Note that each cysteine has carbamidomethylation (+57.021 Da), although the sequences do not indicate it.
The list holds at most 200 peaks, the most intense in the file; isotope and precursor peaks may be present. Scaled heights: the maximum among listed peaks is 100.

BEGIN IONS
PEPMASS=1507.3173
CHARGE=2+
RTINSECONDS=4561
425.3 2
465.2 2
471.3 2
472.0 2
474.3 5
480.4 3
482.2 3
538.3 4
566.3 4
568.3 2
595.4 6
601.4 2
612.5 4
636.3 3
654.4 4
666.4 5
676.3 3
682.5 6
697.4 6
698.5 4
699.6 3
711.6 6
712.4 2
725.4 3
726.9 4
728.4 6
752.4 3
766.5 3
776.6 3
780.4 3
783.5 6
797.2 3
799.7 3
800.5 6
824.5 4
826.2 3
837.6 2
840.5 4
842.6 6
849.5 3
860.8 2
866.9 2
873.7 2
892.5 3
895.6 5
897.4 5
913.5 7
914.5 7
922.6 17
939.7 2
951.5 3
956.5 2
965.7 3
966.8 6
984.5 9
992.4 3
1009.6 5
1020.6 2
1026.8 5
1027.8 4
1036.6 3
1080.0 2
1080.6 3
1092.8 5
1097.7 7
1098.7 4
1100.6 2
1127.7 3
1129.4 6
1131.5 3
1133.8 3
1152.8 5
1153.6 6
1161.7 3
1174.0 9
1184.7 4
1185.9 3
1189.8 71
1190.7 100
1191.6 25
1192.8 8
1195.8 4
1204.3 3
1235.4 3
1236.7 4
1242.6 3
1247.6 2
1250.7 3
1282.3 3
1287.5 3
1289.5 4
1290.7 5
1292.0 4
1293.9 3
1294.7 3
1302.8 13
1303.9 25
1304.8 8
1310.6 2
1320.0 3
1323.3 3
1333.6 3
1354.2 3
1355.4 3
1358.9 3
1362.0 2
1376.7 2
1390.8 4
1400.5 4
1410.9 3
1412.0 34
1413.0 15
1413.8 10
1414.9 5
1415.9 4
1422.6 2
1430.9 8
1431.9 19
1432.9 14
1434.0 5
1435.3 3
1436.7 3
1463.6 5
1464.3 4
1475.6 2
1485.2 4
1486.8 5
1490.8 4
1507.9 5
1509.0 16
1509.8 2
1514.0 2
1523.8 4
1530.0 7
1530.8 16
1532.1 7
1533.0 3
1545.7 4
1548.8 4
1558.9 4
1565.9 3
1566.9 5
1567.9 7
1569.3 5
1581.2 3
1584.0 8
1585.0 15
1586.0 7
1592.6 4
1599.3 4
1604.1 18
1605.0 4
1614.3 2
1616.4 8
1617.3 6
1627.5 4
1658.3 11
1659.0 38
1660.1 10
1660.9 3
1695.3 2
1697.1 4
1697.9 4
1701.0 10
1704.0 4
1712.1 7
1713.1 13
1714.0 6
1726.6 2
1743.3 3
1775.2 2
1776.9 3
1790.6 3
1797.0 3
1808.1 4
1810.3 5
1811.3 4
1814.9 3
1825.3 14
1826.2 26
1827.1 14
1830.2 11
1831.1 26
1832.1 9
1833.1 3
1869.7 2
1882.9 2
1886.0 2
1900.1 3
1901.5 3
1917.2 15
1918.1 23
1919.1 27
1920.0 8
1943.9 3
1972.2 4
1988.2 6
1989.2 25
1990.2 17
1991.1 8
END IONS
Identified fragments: 922.6 (y8) | 1189.8 (y11 +PGL) | 1302.8 (y12 +L) | 1430.9 (y13 +Q) | 1530.0 (y14 +V) | 1830.2 (y17 +GDK) | 1917.2 (y18 +S) | 1988.2 (y19 +A) | 612.5 (b6) | 842.6 (b8 +TE) | 913.5 (b9 +A) | 1097.7 (b11 +LA) | 1184.7 (b12 +S) | 1584.0 (b16) | 1712.1 (b17 +Q) | 1825.3 (b18 +L) | 1900.1 (y18-17) | 595.4 (b6-17) | 824.5 (b8-18) | 895.6 (b9-18) | 1080.6 (b11-17) | 1808.1 (b18-17) | 1098.7 (b11 isotope)
Best match: ALTNVITEALASGDKVQLPGLFTAEAVER (confidence 0.99)
PTMs: none
Backbone bonds with an ion: 11 of 28
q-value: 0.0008
Source protein: DNA-binding protein HU (H641_07015, U1EWB4)
Residues: 27-55
Protein's organism: Cutibacterium granulosum
Stretches of unproven order: A1-I6, T7-E8, G13-K15, P19-L21, F22-R29

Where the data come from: In terms of species, the sample is from Cutibacterium granulosum DSM 20700. Protease used: trypsin. Note that the data were acquired on Orbitrap Fusion Lumos with CID fragmentation. Fragment masses are of low resolution, good to about 0.5 m/z.